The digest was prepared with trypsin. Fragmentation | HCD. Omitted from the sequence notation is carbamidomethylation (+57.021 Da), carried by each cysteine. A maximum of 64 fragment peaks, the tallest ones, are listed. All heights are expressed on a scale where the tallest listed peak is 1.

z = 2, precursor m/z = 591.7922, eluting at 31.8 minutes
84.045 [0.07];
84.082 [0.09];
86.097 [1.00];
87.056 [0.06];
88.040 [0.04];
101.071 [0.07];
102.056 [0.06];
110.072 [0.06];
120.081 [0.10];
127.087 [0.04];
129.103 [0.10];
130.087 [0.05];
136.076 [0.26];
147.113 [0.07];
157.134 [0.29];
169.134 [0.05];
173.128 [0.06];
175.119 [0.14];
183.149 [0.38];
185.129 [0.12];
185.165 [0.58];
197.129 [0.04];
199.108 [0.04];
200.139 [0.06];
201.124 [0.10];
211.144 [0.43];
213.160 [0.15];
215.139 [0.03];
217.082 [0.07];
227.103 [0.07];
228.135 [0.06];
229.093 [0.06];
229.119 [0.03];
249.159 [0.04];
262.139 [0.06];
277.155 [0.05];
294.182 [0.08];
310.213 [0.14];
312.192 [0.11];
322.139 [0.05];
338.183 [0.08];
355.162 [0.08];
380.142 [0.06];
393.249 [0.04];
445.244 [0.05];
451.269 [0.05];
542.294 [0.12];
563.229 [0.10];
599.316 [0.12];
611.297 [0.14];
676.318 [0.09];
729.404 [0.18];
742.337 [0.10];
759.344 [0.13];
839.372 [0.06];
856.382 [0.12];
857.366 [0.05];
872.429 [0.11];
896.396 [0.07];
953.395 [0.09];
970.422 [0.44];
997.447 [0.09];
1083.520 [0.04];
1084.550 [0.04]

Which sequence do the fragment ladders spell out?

The precursor at m/z 591.7922 with charge 2+ has a neutral mass of 1181.570 Da.

Reading from the C-terminal end, the y series starts at water plus a proton (19.018):
y1 175.119: +156.101 = R
y2 338.183: +163.064 = Y
y3 451.269: +113.086 = L/I
y4 611.297: +160.028 = C(+57.02)
y5 742.337: +131.040 = M
y6 856.382: +114.045 = N
y7 970.422: +114.040 = N
y8 1083.520: +113.098 = L/I
Gap from the last y ion to MH+: 99.06 = V

The matching peptide is VINNMCIYR; 1181.569 Da is its calculated mass. The ladders do not distinguish L from I.

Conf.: 0.99
Interpreted peaks:
imm(L/I)	86.10
imm(N)	87.06
imm(Y)	136.08
y(1)	175.12
a(2)	185.17
internal-IN-CO	200.14
b(2)	213.16
internal-IN	228.14
internal-NN	229.09
internal-IY-CO	249.16
internal-IY	277.16
y(2)	338.18
y(3)	451.27
y(4)	611.30
y(5)	742.34
y(6)	856.38
y(7)-NH3	953.40
y(7)	970.42
y(8)	1083.52